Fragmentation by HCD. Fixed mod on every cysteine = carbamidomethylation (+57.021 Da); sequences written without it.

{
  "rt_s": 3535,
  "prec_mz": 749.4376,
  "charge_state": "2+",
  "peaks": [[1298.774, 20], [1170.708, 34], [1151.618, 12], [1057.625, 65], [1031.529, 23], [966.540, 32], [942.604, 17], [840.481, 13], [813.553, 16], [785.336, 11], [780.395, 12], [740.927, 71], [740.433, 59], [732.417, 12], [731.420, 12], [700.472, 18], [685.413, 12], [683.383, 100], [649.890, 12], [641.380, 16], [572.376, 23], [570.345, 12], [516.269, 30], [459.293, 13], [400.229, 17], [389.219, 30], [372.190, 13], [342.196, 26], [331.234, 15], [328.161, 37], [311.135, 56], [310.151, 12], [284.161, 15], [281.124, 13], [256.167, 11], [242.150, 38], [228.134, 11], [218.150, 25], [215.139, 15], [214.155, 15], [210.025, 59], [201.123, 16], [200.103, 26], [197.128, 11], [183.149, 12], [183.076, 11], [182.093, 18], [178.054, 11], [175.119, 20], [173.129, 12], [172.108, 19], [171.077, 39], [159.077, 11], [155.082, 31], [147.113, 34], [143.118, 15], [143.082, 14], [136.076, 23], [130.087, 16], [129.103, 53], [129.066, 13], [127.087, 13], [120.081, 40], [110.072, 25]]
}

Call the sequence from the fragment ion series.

Precursor record: m/z 749.4376 | charge 2+ | neutral mass 1496.861 Da.

From the C-terminus, the y series, with water plus one proton (19.018) as its origin:
y1 147.113: +128.095 = K
y2 218.150: +71.037 = A
y3 331.234: +113.084 = L/I
y4 459.293: +128.059 = Q
y5 572.376: +113.083 = L/I
y6 700.472: +128.096 = K
y7 813.553: +113.081 = L/I
y8 942.604: +129.051 = E
y9 1057.625: +115.021 = D
y10 1170.708: +113.083 = L/I
y11 1298.774: +128.066 = Q
Delta (MH+ - last y): 199.09 = a gap consistent with A + Q

Stepping through the b ions from the N-terminus, beginning from a proton (1.007):
b2 200.103: +199.096 = a gap consistent with A + Q
b3 328.161: +128.058 = Q

Sequence with mass gaps: [gap 199.096]QLDELKLQLAK. Each L may be isoleucine.

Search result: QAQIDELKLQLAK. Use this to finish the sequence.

QA weighs 199.096, for the gap of 199.096.
The whole peptide comes to 1496.856 Da, against 1496.861 measured.

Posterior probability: 0.99
Annotated peaks: y1 at 147.113 | y2 at 218.150 | y3 at 331.234 | y4 at 459.293 | y5 at 572.376 | y6 at 700.472 | y7 at 813.553 | y8 at 942.604 | y9 at 1057.625 | y10 at 1170.708 | y11 at 1298.774 | y11^2 at 649.890 | y12^2 at 685.413 | b2 at 200.103 | b3 at 328.161 | y1-H2O at 129.103 | y1-NH3 at 130.087 | y2-NH3 at 201.123 | y11-NH3^2 at 641.380 | b2-H2O at 182.093 | b2-NH3 at 183.076 | b3-H2O at 310.151 | b3-NH3 at 311.135 | b7-H2O at 780.395 | a2 at 172.108 | prec-H2O^2 at 740.433 | prec-NH3^2 at 740.927 | QI-CO internal at 214.155 | QI internal at 242.150